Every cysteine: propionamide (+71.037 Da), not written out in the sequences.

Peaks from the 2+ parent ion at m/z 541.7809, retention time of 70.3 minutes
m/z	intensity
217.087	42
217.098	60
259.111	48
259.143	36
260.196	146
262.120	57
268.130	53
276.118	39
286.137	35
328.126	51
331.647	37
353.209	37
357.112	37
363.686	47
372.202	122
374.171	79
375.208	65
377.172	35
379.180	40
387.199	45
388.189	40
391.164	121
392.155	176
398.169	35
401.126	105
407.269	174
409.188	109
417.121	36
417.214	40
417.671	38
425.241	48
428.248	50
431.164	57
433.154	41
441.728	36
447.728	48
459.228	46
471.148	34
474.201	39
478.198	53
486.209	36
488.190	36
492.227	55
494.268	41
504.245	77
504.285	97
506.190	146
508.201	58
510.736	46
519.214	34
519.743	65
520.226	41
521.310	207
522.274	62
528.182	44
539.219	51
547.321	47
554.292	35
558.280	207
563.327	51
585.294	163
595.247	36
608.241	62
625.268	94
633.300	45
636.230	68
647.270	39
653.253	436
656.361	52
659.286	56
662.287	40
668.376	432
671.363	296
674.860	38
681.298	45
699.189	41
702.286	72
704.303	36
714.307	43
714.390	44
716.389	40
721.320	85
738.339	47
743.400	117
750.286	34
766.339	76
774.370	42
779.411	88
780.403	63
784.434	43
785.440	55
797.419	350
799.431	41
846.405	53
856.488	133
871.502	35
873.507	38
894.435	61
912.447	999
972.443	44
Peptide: GLDEFNFIK
Posterior probability: 0.99
Molecular formula: C51H75N11O15 | Calculated monoisotopic mass: 1081.5444 Da | Precursor error: +2.6 ppm | Intensity explained: 38% | Cleavages seen: 6 of 8 | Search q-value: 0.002 | Source protein: Protein kinase C epsilon type (PRKCE, Q02156) | Residues: 404-412 | Taxon: Homo sapiens | Neutral mass: 1081.547 Da
Assigned peaks:
y(2)	260.196
y(3)	407.269
y(4)	521.310
y(5)	668.376
y(6)	797.419
y(7)	912.447
b(3)	286.137
y(4)-NH3	504.285
y(6)-H2O	779.411
y(6)-NH3	780.403
y(7)-H2O	894.435
y(7)-H2O 2+	447.728
b(3)-H2O	268.130
int EFN	391.164
int FNF	409.188
int DEFN	506.190
int FNFI	522.274

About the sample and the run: The sample material stems from Homo sapiens. Sample details: material: cerebral cortex; clinical group: Alzheimer disease; extract: sarkosyl-insoluble fraction. For digestion, trypsin was used. The spectra were recorded on timsTOF Pro.